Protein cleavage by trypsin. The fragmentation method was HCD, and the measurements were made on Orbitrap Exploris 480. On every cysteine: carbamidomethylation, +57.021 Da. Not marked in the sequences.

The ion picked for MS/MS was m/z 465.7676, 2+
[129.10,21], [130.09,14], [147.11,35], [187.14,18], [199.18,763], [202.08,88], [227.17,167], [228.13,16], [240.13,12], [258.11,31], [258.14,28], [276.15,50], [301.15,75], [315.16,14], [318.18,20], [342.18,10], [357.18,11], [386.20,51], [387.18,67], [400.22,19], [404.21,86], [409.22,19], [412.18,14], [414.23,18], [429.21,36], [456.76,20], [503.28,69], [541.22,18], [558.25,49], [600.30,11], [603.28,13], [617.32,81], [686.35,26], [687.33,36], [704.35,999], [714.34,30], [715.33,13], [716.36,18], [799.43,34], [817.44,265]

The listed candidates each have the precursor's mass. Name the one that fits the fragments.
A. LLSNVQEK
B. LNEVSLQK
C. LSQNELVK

A.

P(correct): 0.99
Marked peaks: 704.35 y6, 199.18 a2, 817.44 y7, 227.17 b2, 202.08 SN internal, 404.21 y3, 617.32 y5, 301.15 SNV internal, 503.28 y4, 387.18 y3-NH3, 386.20 y3-H2O, 276.15 y2, 687.33 y6-NH3, 429.21 SNVQ internal, 147.11 y1, 799.43 y7-H2O, 258.11 QE internal, 258.14 y2-H2O, 686.35 y6-H2O, 129.10 y1-H2O, 456.76 parent-H2O++, 400.22 y7-H2O++, 409.22 y7++, 228.13 VQ internal, 130.09 y1-NH3, 315.16 LSN internal, 357.18 VQE internal, 600.30 y5-NH3